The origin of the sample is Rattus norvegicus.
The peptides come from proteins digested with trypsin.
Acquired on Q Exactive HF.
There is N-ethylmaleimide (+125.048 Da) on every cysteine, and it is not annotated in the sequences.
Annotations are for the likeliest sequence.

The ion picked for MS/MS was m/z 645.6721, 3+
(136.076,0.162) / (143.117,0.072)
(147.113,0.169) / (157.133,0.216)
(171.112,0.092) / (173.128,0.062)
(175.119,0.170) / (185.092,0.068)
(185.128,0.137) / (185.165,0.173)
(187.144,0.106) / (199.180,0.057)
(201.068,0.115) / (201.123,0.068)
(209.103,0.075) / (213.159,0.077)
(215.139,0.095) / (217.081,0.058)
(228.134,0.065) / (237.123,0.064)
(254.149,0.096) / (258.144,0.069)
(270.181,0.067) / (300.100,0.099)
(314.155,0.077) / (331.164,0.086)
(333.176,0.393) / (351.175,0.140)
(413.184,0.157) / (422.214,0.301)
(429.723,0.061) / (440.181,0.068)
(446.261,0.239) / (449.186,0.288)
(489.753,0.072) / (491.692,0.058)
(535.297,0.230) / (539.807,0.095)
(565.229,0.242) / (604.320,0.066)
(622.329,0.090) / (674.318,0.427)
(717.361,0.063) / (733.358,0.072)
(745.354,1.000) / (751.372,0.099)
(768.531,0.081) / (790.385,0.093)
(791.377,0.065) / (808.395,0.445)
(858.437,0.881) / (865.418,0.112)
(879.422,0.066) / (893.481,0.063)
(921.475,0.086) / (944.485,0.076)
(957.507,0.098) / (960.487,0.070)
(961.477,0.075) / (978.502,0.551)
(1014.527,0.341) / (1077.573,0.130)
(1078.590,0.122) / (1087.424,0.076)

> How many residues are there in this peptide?
Number of residues: 18.

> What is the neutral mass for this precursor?
The value is 1933.994 Da, the product of (m/z − 1.00728) and 3.

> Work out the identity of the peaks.
143.117 is internal GL-CO; 147.113 is y1; 157.133 is internal AL-CO; 171.112 is internal GL; 173.128 is internal LS-CO; 185.128 is internal AL; 185.165 is internal VI-CO; 201.123 is internal LS; 209.103 is internal HA; 213.159 is internal VI; 217.081 is internal SE; 228.134 is internal GLG; 258.144 is y2-H2O; 270.181 is internal LGV; 300.100 is internal AC; 333.176 is y3; 351.175 is b3; 413.184 is internal IAC; 422.214 is b4; 429.723 is y7++; 446.261 is y4; 489.753 is b10++; 535.297 is b5; 604.320 is b6-H2O; 622.329 is b6; 674.318 is y5; 733.358 is b7-H2O; 745.354 is y6; 751.372 is b7; 790.385 is b8-H2O; 808.395 is b8; 858.437 is y7; 893.481 is a9; 921.475 is b9; 957.507 is y8; 960.487 is b10-H2O; 961.477 is b10-NH3; 978.502 is b10; 1014.527 is y9; 1077.573 is b11

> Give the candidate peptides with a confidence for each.
VNHALSEGLGVIACIGEK, 0.99

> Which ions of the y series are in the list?
y1, y3, y4, y5, y6, y7, y8 and y9.

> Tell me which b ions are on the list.
b3, b4, b5, b6, b7, b8, b9, b10 and b11.

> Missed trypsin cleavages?
Missed sites: 0.

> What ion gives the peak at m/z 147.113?
The m/z 147.113 peak is y1, meaning the last residue (K), charge 1+.